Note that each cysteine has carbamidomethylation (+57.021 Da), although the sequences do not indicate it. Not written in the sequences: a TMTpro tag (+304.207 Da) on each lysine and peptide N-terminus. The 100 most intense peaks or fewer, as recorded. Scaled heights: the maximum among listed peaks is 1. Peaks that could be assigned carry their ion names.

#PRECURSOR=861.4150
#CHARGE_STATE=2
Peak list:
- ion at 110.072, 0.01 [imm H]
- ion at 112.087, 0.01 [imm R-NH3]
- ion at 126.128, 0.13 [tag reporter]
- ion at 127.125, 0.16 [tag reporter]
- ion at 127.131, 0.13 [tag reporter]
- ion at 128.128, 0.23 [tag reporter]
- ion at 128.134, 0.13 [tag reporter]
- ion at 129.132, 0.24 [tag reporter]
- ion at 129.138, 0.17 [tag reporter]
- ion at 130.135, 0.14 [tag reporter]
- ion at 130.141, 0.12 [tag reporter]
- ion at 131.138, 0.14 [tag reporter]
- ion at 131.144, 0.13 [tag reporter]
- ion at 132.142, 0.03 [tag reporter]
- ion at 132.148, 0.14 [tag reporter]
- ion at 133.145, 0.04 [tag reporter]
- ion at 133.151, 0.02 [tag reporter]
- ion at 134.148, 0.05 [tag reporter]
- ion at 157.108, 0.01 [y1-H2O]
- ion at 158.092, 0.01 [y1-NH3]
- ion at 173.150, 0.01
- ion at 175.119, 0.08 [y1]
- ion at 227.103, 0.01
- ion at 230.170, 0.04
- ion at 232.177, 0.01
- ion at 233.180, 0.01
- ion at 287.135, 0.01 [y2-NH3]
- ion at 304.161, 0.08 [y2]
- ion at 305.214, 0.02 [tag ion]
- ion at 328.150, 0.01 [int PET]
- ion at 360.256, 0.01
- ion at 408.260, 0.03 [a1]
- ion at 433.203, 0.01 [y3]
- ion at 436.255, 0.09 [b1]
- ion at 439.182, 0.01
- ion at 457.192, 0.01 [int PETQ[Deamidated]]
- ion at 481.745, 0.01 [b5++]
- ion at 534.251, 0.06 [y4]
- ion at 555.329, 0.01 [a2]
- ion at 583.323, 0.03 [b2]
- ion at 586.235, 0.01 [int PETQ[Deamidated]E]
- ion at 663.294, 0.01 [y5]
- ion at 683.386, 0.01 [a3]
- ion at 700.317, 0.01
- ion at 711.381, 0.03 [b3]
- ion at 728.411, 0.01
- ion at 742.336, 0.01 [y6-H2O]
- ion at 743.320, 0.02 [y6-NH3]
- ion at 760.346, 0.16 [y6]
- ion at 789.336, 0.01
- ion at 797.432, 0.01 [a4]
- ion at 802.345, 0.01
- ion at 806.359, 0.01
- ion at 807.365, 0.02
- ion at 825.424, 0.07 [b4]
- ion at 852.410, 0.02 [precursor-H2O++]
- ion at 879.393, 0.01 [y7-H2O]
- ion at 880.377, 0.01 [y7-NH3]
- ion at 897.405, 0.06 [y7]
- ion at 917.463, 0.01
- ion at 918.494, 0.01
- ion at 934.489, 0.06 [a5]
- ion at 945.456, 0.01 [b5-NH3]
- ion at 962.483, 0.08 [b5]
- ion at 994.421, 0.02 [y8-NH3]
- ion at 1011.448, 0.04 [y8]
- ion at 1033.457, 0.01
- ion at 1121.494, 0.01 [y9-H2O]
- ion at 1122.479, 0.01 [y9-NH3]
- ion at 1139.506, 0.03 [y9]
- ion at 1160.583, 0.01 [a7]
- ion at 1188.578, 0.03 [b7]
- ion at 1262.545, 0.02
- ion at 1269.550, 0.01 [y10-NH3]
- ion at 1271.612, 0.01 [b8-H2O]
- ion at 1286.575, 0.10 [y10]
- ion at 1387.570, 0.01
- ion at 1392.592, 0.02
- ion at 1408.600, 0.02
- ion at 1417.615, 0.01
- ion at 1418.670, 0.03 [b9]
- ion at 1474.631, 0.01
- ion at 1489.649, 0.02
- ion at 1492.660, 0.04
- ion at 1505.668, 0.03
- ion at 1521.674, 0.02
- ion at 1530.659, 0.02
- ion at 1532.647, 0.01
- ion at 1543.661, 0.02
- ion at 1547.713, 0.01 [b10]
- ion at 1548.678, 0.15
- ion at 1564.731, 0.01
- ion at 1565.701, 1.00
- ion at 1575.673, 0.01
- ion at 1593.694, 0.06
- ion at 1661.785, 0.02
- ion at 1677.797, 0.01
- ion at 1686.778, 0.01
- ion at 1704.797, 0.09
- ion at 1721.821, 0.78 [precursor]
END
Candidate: MFQNHPETQ[Deamidated]ER (prob. 98%)
PTMs: deamidation on Q9
Calculated mass: 1720.8164 Da
Precursor error: -0.5 ppm
Explained intensity: 70%
Backbone bonds with an ion: 10 of 10
Source protein: Myoglobin (MB, A0A9F2N9H4)
Precursor neutral mass: 1720.815 Da
Residues the ladder does not order: none

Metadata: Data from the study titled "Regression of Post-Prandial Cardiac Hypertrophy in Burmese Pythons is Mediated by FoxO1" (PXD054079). Species of origin: Python bivittatus. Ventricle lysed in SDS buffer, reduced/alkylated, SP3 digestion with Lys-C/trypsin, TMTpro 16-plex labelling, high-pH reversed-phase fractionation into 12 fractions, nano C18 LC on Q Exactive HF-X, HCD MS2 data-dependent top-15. The sample: material: heart ventricle tissue; mixed: pooled feeding timepoints (TMT multiplex). Proteolysis was carried out with trypsin. Data were collected on Q Exactive HF-X. Fragment peaks have been charge-reduced to 1+ wherever their charge could be determined.